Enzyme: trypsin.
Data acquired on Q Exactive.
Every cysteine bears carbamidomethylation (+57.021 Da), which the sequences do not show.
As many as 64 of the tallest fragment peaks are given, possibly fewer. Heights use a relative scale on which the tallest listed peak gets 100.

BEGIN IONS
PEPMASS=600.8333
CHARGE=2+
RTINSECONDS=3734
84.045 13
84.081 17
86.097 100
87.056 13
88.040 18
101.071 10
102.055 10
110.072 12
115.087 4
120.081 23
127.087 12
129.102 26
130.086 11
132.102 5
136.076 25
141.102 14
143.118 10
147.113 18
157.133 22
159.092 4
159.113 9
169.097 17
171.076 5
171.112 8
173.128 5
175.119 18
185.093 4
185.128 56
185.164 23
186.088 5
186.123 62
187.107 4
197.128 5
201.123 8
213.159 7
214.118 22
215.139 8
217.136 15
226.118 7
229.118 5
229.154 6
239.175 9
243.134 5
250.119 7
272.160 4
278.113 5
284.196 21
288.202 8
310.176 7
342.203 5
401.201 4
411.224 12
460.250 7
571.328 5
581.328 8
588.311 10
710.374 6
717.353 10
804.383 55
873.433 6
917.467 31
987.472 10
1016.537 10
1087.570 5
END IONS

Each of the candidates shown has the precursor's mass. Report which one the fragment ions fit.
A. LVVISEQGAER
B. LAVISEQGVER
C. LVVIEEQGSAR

B, peptide LAVISEQGVER. b and y ions matched in the spectrum: 3 for A, 10 for B and 3 for C.

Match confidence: very strong, 99%
Fragment annotation: y1 175.119, y4 460.250, y5 588.311, y6 717.353, y7 804.383, y8 917.467, y9 1016.537, y10 1087.570, b2 185.128, b3 284.196, a2 157.133, imm E-H2O 84.045, imm L/I 86.097, imm Q 101.071, imm E 102.055